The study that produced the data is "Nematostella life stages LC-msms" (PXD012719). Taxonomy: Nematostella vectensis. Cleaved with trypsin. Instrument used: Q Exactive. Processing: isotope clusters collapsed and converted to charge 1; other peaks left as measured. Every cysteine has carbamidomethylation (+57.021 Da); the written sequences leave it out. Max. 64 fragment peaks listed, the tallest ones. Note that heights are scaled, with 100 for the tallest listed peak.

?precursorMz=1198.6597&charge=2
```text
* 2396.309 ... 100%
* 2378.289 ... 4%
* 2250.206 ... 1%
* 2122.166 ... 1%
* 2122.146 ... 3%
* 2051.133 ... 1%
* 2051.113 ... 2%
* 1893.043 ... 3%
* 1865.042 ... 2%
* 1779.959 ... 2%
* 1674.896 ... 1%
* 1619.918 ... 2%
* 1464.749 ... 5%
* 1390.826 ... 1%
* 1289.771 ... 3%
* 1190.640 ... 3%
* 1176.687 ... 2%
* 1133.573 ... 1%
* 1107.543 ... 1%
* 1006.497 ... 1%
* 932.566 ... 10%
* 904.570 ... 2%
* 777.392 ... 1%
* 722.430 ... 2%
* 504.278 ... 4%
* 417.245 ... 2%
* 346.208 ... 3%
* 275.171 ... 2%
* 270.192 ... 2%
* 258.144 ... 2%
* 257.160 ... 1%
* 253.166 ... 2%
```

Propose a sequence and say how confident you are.
LRPLNQPIPFLTTQCISAAQK, firm, 99%

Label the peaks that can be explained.
b2-NH3 at 253.166, y2-H2O at 257.160, y2-NH3 at 258.144, b2 at 270.192, y2 at 275.171, y3 at 346.208, y4 at 417.245, y5 at 504.278, b6 at 722.430, y7 at 777.392, a8 at 904.570, b8 at 932.566, y9 at 1006.497, y10 at 1107.543, b10 at 1176.687, b11 at 1289.771, b12 at 1390.826, y13 at 1464.749, b14 at 1619.918, y15 at 1674.896, b15 at 1779.959, a16 at 1865.042, b16 at 1893.043, b18 at 2051.113, b19 at 2122.146, b20 at 2250.206, parent at 2396.309